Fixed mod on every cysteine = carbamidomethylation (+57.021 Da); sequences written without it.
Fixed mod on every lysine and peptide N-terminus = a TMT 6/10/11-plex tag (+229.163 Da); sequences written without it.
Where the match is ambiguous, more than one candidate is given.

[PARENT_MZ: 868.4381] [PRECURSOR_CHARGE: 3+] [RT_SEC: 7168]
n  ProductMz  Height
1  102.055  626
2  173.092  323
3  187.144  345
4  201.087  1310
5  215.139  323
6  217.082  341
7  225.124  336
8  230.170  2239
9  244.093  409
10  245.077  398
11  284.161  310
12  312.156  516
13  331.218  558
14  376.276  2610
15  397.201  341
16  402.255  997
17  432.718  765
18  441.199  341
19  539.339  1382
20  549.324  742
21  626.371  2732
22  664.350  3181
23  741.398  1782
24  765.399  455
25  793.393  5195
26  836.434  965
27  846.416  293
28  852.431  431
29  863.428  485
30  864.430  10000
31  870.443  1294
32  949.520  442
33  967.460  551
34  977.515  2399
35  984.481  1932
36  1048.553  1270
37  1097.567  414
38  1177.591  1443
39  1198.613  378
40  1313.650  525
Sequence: TAFDEAIAELDTLNEDSYK (confident)
Chemical formula: C109[13C]8H181N23[15N]2O41; Theoretical neutral mass: 2602.3056 Da; Precursor neutral mass: 2602.292 Da; Order not fixed by the main ion series: none
Assigned peaks: imm E (102.055); internal EA-CO (173.092); internal TL-CO (187.144); internal EA (201.087); internal TL (215.139); internal DT (217.082); intact tag (230.170); internal NE (244.093); internal DE (245.077); b1 (331.218); y1 (376.276); b2 (402.255); y2 (539.339); b3 (549.324); y3 (626.371); b4 (664.350); y4 (741.398); a5 (765.399); b5 (793.393); a6 (836.434); b6-H2O (846.416); y5-H2O (852.431); b6 (864.430); y5 (870.443); a7 (949.520); y6-NH3 (967.460); b7 (977.515); y6 (984.481); b8 (1048.553); y7 (1097.567); b9 (1177.591); y8 (1198.613); y9 (1313.650)

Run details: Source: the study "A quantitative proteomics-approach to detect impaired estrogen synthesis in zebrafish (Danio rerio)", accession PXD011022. The sample was taken from Danio rerio. The sample: material: testis; time: 21 days exposure. Proteins were proteolysed with trypsin. Which instrument? Q Exactive.